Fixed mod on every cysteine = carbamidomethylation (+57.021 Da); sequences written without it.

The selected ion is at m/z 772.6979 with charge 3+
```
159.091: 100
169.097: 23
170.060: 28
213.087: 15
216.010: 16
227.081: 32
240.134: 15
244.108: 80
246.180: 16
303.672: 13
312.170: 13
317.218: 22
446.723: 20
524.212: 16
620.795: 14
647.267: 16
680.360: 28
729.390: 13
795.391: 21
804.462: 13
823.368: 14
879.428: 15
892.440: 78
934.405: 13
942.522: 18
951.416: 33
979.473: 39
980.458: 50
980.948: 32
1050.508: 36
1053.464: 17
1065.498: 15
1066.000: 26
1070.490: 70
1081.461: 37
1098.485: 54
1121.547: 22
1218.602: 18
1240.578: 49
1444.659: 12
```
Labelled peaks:
y2 +VK 246.180
y3 +A 317.218
y6 +SFE 680.360
y7 +D 795.391
y8 +P 892.440
y8^2+ 446.723
y9 +S 979.473
y10 +A 1050.508
y11 +A 1121.547
y12 +P 1218.602
y17^2+ 879.428
y19^2+ +SD 980.458
y21^2+ +GI 1065.498
b2 +WG 244.108
b9 951.416
b10 +F 1098.485
a10 1070.490
PA internal 169.097
PD internal 213.087
PAA internal 240.134
PDSFEA internal 647.267
imm(W) 159.091
y21^2+ M+1 1066.000
Leading candidate: WGISDIEAGFPAASPDSFEAVK + a sodium ion in place of a proton (+21.982 Da) (site open)
Confidence: 90%

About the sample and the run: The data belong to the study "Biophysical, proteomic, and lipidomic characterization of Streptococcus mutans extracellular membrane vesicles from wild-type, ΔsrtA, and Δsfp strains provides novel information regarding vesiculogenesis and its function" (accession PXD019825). Taxon: Streptococcus mutans serotype C. Conditions of this sample: material: cytoplasmic membrane; medium: Terleckyj defined medium; genotype: wild type. The protein sample was treated with trypsin for digestion. These spectra were measured on Q Exactive HF.